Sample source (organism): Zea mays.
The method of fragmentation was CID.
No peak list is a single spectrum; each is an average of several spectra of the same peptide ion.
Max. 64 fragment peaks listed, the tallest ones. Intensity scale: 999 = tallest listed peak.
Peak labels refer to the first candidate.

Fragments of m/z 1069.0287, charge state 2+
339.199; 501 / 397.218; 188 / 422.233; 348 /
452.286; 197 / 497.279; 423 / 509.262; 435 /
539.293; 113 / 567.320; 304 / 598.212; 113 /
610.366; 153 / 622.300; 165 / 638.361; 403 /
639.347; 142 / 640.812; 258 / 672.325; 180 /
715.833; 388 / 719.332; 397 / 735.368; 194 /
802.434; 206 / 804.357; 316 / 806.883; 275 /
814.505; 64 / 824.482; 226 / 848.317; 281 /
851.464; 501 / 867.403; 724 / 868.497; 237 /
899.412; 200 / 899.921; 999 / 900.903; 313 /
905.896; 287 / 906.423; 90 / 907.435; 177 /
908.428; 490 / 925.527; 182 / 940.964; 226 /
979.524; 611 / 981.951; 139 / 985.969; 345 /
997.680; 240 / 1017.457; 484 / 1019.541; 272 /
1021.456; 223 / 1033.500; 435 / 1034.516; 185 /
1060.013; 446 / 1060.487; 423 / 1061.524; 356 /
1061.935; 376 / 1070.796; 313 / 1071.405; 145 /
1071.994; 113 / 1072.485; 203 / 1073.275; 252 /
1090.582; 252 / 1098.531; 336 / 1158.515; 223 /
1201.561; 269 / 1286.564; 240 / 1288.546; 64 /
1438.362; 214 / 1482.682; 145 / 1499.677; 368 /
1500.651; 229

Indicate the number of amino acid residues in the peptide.
The peptide has 18 residues.

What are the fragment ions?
{"422.233": "y3 +QFK", "509.262": "y4 +S", "672.325": "y5 +Y", "906.423": "y7 +SF", "1021.456": "y8 +D", "1158.515": "y9 +H", "1286.564": "y10 +Q", "1499.677": "y12 +NV", "806.883": "y13^2 +L", "899.921": "y14^2 +W", "1033.500": "y17^2 +PAV", "339.199": "b4", "638.361": "b6 +WL", "851.464": "b8 +NV", "979.524": "b9 +Q", "735.368": "b7-17", "610.366": "a6", "1060.013": "precursor-18^2", "1060.487": "precursor-17^2", "567.320": "internal PAVWL"}

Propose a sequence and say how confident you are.
1. APAVWLNVQHDSFYSQFK - firm

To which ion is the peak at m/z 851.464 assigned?
Assignment for m/z 851.464: b8, i.e. the first 8 residues (APAVWLNV), charge 1+.

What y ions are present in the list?
y3, y4, y5, y7, y8, y9, y10, y12, y13, y14 and y17.